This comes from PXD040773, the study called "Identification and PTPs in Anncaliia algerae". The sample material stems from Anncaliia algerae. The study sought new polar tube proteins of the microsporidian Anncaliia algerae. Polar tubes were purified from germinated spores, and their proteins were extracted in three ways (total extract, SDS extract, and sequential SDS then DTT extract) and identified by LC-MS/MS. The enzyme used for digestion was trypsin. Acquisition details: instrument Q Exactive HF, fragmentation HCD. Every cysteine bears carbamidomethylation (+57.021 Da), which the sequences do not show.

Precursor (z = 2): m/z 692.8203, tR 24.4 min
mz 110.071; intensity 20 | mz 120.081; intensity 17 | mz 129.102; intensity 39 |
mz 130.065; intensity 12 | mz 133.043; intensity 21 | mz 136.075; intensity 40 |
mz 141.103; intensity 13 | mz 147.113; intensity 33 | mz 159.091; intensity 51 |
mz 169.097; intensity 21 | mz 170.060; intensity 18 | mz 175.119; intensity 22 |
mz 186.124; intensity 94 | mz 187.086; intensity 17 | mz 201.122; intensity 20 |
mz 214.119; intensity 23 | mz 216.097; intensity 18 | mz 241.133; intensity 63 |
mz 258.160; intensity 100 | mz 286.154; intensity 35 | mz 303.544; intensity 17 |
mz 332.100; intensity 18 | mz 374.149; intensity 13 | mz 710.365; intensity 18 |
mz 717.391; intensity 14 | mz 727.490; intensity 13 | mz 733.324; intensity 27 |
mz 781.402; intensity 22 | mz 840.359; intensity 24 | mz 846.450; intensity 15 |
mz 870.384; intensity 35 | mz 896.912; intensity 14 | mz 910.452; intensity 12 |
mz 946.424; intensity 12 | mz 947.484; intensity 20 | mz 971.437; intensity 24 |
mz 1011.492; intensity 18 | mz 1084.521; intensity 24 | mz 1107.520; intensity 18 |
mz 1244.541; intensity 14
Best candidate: NVCTEAGM(ox)FALR (confident)
Modified residues: oxidation on M8 | Formula: C57H93N17O19S2 | Share of listed intensity explained: 28% | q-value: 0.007 | From protein: AAA+ ATPase domain-containing protein (H312_01822, A0A059F184) | Position in protein: 348-359 | Taxon: Anncaliia algerae
Assignments: {"186.124": "a2", "214.119": "b2", "175.119": "y1", "781.402": "y7", "133.043": "immonium C(cam)", "1011.492": "y9", "710.365": "y6", "1107.520": "y10-64", "120.081": "immonium F", "846.450": "y8-64", "374.149": "b3", "910.452": "y8"}